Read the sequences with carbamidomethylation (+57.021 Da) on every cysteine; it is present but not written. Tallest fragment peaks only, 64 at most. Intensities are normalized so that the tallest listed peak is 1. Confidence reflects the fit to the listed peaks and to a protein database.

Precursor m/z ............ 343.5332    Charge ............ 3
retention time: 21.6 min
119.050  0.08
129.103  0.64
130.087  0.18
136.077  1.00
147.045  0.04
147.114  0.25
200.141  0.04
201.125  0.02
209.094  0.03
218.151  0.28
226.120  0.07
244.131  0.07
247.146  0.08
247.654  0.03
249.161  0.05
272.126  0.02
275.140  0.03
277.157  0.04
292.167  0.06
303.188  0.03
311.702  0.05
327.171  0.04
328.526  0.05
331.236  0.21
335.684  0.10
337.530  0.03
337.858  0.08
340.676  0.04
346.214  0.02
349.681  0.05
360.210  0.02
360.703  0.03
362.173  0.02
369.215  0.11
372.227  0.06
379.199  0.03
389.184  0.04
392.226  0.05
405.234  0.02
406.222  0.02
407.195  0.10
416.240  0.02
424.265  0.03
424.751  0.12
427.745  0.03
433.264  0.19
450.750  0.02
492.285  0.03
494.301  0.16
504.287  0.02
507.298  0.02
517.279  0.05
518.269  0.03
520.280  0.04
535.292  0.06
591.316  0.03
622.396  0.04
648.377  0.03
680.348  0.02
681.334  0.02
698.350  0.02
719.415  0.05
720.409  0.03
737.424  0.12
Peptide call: YKDKYLAK
Estimated probability: 0.99
Modified residues: none | Precursor mass error: +7.3 ppm | Bond coverage: 7 of 7 | Neutral mass: 1027.578 Da | Order taken from the database: none
Ions assigned: 147.114 = y1; 218.151 = y2; 331.236 = y3; 494.301 = y4; 247.654 = y4²⁺; 622.396 = y5; 311.702 = y5²⁺; 737.424 = y6; 369.215 = y6²⁺; 433.264 = y7²⁺; 292.167 = b2; 407.195 = b3; 535.292 = b4; 698.350 = b5; 349.681 = b5²⁺; 406.222 = b6²⁺; 129.103 = y1-H2O; 130.087 = y1-NH3; 200.141 = y2-H2O; 201.125 = y2-NH3; 303.188 = y5-NH3²⁺; 719.415 = y6-H2O; 360.210 = y6-H2O²⁺; 360.703 = y6-NH3²⁺; 424.751 = y7-NH3²⁺; 275.140 = b2-NH3; 389.184 = b3-H2O; 517.279 = b4-H2O; 518.269 = b4-NH3; 680.348 = b5-H2O; 681.334 = b5-NH3; 340.676 = b5-H2O²⁺; 379.199 = a3; 507.298 = a4; 337.530 = precursor-H2O³⁺; 337.858 = precursor-NH3³⁺; 244.131 = int. KD; 249.161 = int. YL-CO; 277.157 = int. YL; 372.227 = int. KDK; 520.280 = int. DKYL; 136.077 = immonium Y

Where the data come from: Sample species: Homo sapiens. The digest was prepared with trypsin. Fragmented using HCD.